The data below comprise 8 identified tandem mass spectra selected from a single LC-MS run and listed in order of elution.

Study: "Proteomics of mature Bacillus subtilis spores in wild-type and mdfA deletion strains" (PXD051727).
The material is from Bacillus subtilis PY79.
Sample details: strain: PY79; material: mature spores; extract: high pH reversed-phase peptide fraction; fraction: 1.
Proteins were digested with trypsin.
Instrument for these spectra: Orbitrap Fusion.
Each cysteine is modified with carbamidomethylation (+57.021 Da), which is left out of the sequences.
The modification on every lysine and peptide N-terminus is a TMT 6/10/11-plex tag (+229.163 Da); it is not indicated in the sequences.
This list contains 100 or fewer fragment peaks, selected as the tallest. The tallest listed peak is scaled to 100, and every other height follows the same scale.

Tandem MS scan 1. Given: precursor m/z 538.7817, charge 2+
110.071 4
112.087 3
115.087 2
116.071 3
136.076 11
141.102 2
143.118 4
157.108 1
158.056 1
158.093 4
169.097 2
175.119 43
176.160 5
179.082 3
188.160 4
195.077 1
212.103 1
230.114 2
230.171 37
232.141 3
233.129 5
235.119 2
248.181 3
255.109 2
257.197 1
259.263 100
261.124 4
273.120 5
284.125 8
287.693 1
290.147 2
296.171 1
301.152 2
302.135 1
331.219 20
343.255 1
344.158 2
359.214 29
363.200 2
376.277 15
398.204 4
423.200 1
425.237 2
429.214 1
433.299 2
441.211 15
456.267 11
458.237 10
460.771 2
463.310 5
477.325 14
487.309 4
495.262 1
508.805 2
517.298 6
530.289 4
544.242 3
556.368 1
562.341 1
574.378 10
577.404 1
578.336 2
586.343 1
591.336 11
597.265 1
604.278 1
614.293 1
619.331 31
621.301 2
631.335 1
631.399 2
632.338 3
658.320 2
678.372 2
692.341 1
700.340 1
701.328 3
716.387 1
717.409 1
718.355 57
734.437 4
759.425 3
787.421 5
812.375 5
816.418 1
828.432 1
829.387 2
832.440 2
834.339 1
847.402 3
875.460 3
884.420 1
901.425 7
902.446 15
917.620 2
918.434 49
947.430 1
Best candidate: EPYPADR
Probability correct: 0.99
Calculated monoisotopic mass: 1075.5501 Da
Source protein: L-Lysine--8-amino-7-oxononanoate transaminase (bioK, P53555)
Location: 386-392
Organism: Bacillus subtilis
Order taken from the database: none
Ions assigned: y6 (718.355) | y1 (175.119) | intact tag (230.171) | b3 (619.331) | b1 (359.214) | a1 (331.219) | y4-NH3 (441.211) | b6 (902.446) | Y immonium (136.076) | b2 (456.267) | a3 (591.336) | y4 (458.237) | int(PAD) (284.125) | b5 (787.421) | int(PY-CO) (233.129) | y2-NH3 (273.120) | y1-NH3 (158.093) | int(PY) (261.124) | y6-NH3 (701.328) | R-NH3 immonium (112.087) | a5 (759.425) | int(PYPAD) (544.242) | int(PA) (169.097) | y5 (621.301) | int(PA-CO) (141.102) | y2 (290.147) | y3-NH3 (344.158) | int(PYPA) (429.214) | y5-NH3 (604.278) | y1-H2O (157.108) | y6-H2O (700.340) | b4 (716.387)

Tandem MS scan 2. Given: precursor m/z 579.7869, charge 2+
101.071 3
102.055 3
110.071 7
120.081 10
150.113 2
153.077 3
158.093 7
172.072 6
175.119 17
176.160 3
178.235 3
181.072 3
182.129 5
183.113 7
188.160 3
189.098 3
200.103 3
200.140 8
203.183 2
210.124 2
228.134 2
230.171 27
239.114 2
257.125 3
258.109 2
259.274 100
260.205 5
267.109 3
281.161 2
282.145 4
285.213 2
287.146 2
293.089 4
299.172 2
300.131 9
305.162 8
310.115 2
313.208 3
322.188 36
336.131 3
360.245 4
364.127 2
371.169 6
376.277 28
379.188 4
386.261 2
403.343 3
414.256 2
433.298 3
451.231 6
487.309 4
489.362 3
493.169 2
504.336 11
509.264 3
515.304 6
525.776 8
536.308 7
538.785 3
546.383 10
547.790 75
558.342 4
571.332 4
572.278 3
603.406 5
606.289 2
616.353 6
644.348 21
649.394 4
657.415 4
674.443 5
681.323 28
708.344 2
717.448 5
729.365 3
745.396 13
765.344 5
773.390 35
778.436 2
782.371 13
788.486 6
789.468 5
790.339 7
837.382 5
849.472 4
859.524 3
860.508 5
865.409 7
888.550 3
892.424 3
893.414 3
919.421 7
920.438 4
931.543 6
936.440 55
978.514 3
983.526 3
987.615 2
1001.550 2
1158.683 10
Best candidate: M(+15.99)TTEEFR
Probability correct: 0.99
Calculated monoisotopic mass: 1157.5590 Da
Source protein: Lipoate-protein ligase LplJ (lplJ, O07608)
Location: 193-199
Organism: Bacillus subtilis
Order taken from the database: T3-E4
Ions assigned: prec-CH4SO++ (547.790) | y2 (322.188) | b5-CH4SO (773.390) | y5 (681.323) | intact tag (230.171) | b4-CH4SO (644.348) | y1 (175.119) | y6 (782.371) | F immonium (120.081) | y2-NH3 (305.162) | y1-NH3 (158.093) | y3 (451.231) | b3-CH4SO (515.304) | y6-NH3 (765.344) | b5 (837.382) | E immonium (102.055) | b2-CH4SO (414.256) | b4 (708.344)

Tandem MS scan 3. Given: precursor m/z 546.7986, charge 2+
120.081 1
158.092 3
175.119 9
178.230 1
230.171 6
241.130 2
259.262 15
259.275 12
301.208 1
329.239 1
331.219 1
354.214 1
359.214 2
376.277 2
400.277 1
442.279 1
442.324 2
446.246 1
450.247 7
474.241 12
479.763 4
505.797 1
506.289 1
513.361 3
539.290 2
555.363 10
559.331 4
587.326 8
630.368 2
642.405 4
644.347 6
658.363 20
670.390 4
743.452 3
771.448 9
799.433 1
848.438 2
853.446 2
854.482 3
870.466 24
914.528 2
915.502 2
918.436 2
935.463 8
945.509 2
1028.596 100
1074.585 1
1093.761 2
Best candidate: EDIALM(+15.99)R
Probability correct: 0.99
Calculated monoisotopic mass: 1091.5848 Da
Source protein: Deoxyribose-phosphate aldolase (deoC, P39121)
Location: 165-171
Organism: Bacillus subtilis
Order taken from the database: none
Ions assigned: b4 (658.363) | b2 (474.241) | y5-CH4SO (555.363) | b5 (771.448) | y1 (175.119) | b3 (587.326) | intact tag (230.171) | a3 (559.331) | y6-CH4SO (670.390) | a5 (743.452) | b6-CH4SO (854.482) | y1-NH3 (158.092) | b1 (359.214) | a4 (630.368) | a1 (331.219) | y4-CH4SO (442.279) | a2 (446.246)

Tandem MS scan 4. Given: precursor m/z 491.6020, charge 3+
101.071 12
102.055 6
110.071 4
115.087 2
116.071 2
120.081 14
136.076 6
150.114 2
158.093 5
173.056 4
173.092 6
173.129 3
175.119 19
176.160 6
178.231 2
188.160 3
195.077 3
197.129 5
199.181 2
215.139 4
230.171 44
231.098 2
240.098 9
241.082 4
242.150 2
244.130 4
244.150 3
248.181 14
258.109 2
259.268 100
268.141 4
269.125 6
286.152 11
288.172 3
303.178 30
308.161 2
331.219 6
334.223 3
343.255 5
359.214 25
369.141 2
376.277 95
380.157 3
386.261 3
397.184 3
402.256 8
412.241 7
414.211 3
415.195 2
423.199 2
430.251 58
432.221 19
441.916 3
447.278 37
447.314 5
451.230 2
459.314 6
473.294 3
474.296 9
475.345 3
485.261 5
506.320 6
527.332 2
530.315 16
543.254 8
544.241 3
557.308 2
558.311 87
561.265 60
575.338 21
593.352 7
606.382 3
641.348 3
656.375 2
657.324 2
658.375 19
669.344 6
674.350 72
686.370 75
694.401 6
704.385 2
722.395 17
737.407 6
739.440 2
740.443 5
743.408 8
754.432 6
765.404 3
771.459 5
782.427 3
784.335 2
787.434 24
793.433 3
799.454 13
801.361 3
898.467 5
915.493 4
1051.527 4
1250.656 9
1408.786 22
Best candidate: EAQQLIEEQR
Probability correct: 0.99
Calculated monoisotopic mass: 1471.7834 Da
Source protein: ATP synthase subunit b (atpF, P37814)
Location: 63-72
Organism: Bacillus subtilis
Order taken from the database: none
Ions assigned: b3 (558.311) | b4 (686.370) | y5 (674.350) | y4 (561.265) | b2 (430.251) | intact tag (230.171) | y2 (303.178) | b1 (359.214) | y6 (787.434) | a4 (658.375) | y1 (175.119) | y3 (432.221) | a3 (530.315) | b5 (799.454) | Q immonium (101.071) | y2-NH3 (286.152) | int(EQ-H2O) (240.098) | a2 (402.256) | y4-H2O (543.254) | b2-H2O (412.241) | E immonium (102.055) | a1 (331.219) | b4-NH3 (669.344) | y1-NH3 (158.093) | int(LIEE) (485.261) | a5 (771.459) | y7-NH3 (898.467) | y7 (915.493) | y4-NH3 (544.241) | y3-H2O (414.211) | b5-NH3 (782.427) | y3-NH3 (415.195) | y5-NH3 (657.324) | int(QL) (242.150) | int(EQ) (258.109)

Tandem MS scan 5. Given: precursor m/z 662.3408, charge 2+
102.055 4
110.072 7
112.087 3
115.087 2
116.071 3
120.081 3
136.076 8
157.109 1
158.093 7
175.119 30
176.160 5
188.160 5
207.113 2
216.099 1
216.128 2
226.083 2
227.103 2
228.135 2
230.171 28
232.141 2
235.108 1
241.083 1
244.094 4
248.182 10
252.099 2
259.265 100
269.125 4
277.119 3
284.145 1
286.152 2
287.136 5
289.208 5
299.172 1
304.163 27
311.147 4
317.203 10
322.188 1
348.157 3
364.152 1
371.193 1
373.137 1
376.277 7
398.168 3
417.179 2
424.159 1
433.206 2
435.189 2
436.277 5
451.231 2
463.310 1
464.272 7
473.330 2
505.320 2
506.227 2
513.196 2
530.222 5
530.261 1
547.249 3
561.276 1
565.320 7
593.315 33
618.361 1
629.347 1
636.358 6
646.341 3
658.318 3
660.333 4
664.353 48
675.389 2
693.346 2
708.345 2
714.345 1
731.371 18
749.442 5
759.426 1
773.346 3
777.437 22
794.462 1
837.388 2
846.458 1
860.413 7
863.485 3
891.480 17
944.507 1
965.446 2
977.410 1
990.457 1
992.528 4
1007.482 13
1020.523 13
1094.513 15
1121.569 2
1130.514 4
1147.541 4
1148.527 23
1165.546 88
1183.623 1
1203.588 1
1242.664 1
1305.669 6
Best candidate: SFEALNEER
Probability correct: 0.99
Calculated monoisotopic mass: 1322.6669 Da
Source protein: DNA ligase (ligA, O31498)
Location: 177-185
Organism: Bacillus subtilis
Order taken from the database: none
Ions assigned: b4 (664.353) | b3 (593.315) | y1 (175.119) | intact tag (230.171) | y2 (304.163) | b5 (777.437) | y6 (731.371) | b6 (891.480) | y8 (1007.482) | b7 (1020.523) | b1 (317.203) | b2 (464.272) | a3 (565.320) | y7 (860.413) | y1-NH3 (158.093) | a4 (636.358) | a5 (749.442) | y4-NH3 (530.222) | a1 (289.208) | y2-NH3 (287.136) | a2 (436.277) | a7 (992.528) | int(NE) (244.094) | y5 (660.333) | E immonium (102.055) | a6 (863.485) | y4 (547.249) | int(FEA) (348.157) | F immonium (120.081) | int(FE) (277.119) | b4-H2O (646.341) | R-NH3 immonium (112.087) | y3 (433.206) | int(LN) (228.135) | y2-H2O (286.152) | int(NE-H2O) (226.083) | y6-NH3 (714.345) | int(NEE) (373.137) | y1-H2O (157.109) | int(NE-CO) (216.099) | int(ALN) (299.172) | b5-H2O (759.426) | y8-NH3 (990.457)

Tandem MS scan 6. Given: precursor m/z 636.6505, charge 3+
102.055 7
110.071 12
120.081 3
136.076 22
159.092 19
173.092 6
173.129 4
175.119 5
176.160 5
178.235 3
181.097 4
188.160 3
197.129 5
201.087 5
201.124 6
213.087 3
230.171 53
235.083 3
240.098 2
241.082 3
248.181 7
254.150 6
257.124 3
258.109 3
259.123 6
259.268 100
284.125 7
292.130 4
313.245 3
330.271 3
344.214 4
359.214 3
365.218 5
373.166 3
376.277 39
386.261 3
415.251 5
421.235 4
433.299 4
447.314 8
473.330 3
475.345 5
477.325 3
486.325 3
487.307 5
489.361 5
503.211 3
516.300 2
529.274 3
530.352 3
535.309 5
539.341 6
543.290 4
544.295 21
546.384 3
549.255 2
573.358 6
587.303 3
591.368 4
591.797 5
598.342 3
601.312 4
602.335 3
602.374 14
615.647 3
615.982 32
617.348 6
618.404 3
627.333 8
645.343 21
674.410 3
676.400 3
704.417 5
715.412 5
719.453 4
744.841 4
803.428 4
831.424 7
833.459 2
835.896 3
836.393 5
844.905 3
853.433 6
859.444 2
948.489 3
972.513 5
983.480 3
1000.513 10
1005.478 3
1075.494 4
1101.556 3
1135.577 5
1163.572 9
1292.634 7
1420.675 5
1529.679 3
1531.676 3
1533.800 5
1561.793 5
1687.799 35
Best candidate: NAETWEDEKQEA
Probability correct: 0.90
Calculated monoisotopic mass: 1906.9314 Da
Source protein: Amino-acid carrier protein AlsT (alsT, Q45068)
Location: 454-465
Organism: Bacillus subtilis
Order taken from the database: Q10-A12
Ions assigned: intact tag (230.171) | b4 (645.343) | b3 (544.295) | W immonium (159.092) | b4-H2O (627.333) | b5 (831.424) | E immonium (102.055) | a4 (617.348) | b2 (415.251) | a9 (1533.800) | y2-H2O (201.087) | b9 (1561.793) | y4 (704.417) | b1 (344.214) | a5 (803.428) | b7 (1075.494) | y6 (948.489) | a3 (516.300) | y5 (833.459)

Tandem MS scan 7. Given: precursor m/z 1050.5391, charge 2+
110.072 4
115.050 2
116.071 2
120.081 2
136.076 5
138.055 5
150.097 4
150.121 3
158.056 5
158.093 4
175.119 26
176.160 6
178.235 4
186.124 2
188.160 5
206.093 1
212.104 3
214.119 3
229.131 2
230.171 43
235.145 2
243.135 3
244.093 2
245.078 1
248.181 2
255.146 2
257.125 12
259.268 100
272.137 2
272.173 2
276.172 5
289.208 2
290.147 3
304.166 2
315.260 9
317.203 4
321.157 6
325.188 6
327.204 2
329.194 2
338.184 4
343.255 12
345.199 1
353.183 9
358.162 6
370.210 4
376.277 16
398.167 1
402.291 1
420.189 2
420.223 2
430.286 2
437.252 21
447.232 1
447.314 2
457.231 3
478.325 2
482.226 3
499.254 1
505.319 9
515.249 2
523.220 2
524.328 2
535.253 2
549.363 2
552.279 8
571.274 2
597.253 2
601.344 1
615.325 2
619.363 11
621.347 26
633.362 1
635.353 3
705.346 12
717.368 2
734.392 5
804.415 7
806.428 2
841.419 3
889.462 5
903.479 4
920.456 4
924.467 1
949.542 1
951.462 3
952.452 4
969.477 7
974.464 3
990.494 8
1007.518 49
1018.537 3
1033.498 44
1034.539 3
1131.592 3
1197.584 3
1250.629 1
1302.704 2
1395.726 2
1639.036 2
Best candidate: SLCDVVLDQPENASAPR
Probability correct: 0.90
Calculated monoisotopic mass: 2099.0520 Da
Source protein: Uncharacterized protein YwdI (ywdI, P39617)
Location: 37-53
Organism: Bacillus subtilis
Order taken from the database: C3-D4, L7-D8, P10-E11, N12-A15
Ions assigned: intact tag (230.171) | y1 (175.119) | b4 (705.346) | y9 (969.477) | b5 (804.415) | b1 (317.203) | y1-NH3 (158.093) | b6 (903.479) | y9-NH3 (952.452) | y8 (841.419) | b8 (1131.592) | y11 (1197.584) | y9-H2O (951.462) | y6 (615.325) | b2 (430.286) | y13 (1395.726) | y2-NH3 (255.146) | y2 (272.173) | a1 (289.208) | a2 (402.291)

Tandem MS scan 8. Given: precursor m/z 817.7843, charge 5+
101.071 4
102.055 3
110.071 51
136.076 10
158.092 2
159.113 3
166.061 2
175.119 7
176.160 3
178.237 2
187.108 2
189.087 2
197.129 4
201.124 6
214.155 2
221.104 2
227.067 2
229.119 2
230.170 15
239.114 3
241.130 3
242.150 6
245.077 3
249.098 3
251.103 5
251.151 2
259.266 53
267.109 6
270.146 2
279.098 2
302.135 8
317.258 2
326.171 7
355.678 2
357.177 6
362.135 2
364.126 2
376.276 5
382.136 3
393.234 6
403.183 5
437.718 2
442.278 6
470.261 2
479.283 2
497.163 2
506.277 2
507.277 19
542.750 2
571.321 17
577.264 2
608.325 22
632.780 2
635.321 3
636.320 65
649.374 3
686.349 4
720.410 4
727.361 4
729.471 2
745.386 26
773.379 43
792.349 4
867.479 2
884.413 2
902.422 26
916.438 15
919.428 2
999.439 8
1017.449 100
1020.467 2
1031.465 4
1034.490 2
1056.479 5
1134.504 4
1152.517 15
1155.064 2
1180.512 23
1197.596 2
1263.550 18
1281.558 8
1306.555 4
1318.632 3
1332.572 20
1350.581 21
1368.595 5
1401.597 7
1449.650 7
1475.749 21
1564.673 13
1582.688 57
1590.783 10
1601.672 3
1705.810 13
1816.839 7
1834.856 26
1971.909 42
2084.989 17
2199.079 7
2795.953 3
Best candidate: YNEHEDYTSVDIQLIHEDDSKDTEDEALM(+15.99)R
Probability correct: 0.90
Calculated monoisotopic mass: 4083.8897 Da
Source protein: Lon protease 1 (lon1, P37945)
Location: 101-130
Organism: Bacillus subtilis
Order taken from the database: V10-D11, I12-D25, A27-M29
Ions assigned: b6 (1017.449) | b3 (636.320) | b11 (1582.688) | H immonium (110.071) | b4 (773.379) | y15-CH4SO (1971.909) | a4 (745.386) | b5 (902.422) | y14-CH4SO (1834.856) | b7 (1180.512) | a3 (608.325) | b9-H2O (1350.581) | y11-CH4SO (1475.749) | b2 (507.277) | b8-H2O (1263.550) | y5-CH4SO (571.321) | y16-CH4SO (2084.989) | a7 (1152.517) | intact tag (230.170) | y8-CH4SO (916.438) | y13-CH4SO (1705.810) | b11-H2O (1564.673) | Y immonium (136.076) | y12-CH4SO (1590.783) | b8 (1281.558) | int(SVD) (302.135) | b6-H2O (999.439) | b10-H2O (1449.650) | b27-H2O++ (1816.839) | y1 (175.119) | y4-CH4SO (442.278) | int(DI-CO) (201.124) | b1 (393.234) | int(IQ) (242.150) | int(DIQ) (357.177) | int(EH) (267.109) | int(TSVD) (403.183) | int(DY-CO) (251.103) | b9 (1368.595) | y9-CH4SO (1031.465) | y6-CH4SO (686.349) | Q immonium (101.071) | E immonium (102.055) | int(ED) (245.077) | int(SV-CO) (159.113) | y5 (635.321) | int(HED) (382.136) | int(EH-H2O) (249.098) | int(EH-CO) (239.114) | int(HEDD) (497.163) | int(DI) (229.119) | int(HED-H2O) (364.126) | int(DIQL) (470.261) | int(SV) (187.108) | int(TS) (189.087) | a2 (479.283) | int(DY) (279.098) | y4 (506.277) | b5-H2O (884.413) | int(ED-H2O) (227.067) | y1-NH3 (158.092) | int(IQ-CO) (214.155) | int(IH) (251.151)